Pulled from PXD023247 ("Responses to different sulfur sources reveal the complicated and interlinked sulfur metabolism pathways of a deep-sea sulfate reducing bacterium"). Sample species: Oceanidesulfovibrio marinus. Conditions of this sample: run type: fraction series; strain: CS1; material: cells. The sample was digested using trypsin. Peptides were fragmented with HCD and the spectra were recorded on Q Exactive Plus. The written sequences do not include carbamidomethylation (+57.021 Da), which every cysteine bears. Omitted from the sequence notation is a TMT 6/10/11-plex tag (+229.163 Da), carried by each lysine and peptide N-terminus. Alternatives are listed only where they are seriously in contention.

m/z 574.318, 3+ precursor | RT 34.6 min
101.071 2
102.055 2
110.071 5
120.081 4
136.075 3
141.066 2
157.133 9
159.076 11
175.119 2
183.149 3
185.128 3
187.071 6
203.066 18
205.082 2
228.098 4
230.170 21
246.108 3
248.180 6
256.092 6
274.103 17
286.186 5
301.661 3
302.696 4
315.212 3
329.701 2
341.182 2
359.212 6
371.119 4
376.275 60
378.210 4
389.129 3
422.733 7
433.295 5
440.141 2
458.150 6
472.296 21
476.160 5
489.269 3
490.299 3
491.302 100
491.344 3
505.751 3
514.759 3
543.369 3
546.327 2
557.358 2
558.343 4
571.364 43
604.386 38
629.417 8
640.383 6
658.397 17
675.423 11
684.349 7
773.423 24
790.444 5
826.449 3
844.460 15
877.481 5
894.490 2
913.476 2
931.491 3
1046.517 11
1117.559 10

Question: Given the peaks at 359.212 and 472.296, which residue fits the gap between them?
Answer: Gap of 113.084 observed, consistent with residue mass 113.084 for leucine or isoleucine (L/I).

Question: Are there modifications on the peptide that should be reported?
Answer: Yes. Reportable: deamidation on N5.

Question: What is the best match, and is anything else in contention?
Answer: ELVSN(deam)ASDALDK
Certainty: 99%
Alternative assignments: none

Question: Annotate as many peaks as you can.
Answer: 102.055 E immonium, 141.066 AS-H2O internal, 157.133 AL-CO internal, 159.076 AS internal, 185.128 AL internal, 187.071 N(deam)A internal, 203.066 SN(deam) internal, 230.170 tag ion, 256.092 SN(deam)A-H2O internal, 274.103 SN(deam)A internal, 302.696 y3²⁺, 329.701 y4-NH3²⁺, 359.212 b1, 376.275 y1, 389.129 N(deam)ASD internal, 472.296 b2, 491.302 y2, 543.369 a3, 571.364 b3, 604.386 y3, 640.383 b4-H2O, 658.397 b4, 675.423 y4, 773.423 b5, 790.444 y5, 826.449 b6-H2O, 844.460 b6, 877.481 y6, 913.476 b7-H2O, 931.491 b7, 1046.517 b8, 1117.559 b9

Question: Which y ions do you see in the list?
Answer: y1, y2, y3, y4, y5 and y6.

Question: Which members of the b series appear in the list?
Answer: b1, b2, b3, b4, b5, b6, b7, b8 and b9.

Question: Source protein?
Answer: Chaperone protein HtpG (htpG, A0ABX6NKX9), residues 36 to 47.

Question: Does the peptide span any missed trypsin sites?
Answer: No site was missed.